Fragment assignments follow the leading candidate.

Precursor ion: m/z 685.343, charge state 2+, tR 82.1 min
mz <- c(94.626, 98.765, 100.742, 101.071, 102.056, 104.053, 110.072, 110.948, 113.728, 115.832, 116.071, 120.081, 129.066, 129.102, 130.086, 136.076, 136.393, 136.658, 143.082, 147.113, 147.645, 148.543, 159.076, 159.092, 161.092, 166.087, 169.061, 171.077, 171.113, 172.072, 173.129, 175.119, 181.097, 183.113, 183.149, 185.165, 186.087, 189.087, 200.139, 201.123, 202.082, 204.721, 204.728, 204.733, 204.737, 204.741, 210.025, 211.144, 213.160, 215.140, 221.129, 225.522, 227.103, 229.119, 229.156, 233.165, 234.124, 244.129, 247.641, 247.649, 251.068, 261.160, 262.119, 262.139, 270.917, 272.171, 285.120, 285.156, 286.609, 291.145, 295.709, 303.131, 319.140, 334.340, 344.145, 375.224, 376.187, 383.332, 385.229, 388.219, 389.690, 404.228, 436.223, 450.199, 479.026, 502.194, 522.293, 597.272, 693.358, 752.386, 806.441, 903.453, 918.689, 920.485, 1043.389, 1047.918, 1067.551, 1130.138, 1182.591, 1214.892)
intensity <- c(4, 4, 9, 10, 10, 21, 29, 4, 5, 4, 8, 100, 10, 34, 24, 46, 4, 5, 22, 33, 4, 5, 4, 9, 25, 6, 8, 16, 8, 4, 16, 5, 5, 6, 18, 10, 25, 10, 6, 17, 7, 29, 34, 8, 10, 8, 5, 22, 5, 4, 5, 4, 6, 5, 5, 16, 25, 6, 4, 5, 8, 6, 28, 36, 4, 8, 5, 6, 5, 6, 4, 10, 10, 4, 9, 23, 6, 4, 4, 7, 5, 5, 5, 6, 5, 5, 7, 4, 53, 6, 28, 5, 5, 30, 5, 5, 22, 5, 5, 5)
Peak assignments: 147.11 = y1, 262.14 = y2, 375.22 = y3, 522.29 = y4, 693.36 = y6, 806.44 = y7, 920.49 = y8, 1067.55 = y9, 189.09 = b2, 303.13 = b3, 450.20 = b4, 129.10 = y1-18, 130.09 = y1-17, 244.13 = y2-18, 903.45 = y8-17, 171.08 = b2-18, 285.12 = b3-18, 161.09 = a2, 285.16 = NLG internal, 319.14 = GNF internal, 376.19 = FLD internal, 120.08 = imm. F
ID: TSNFNLGNFLDK
Chance of being right: 99%
PTMs: none
Chemical formula: C61H92N16O20
Theoretical neutral mass: 1368.6674 Da
Intensity explained: 41%
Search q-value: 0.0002
Stretches of unproven order: T1-S2, G7-N8

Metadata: The protein sample was treated with trypsin for digestion. Acquisition was done on Q Exactive.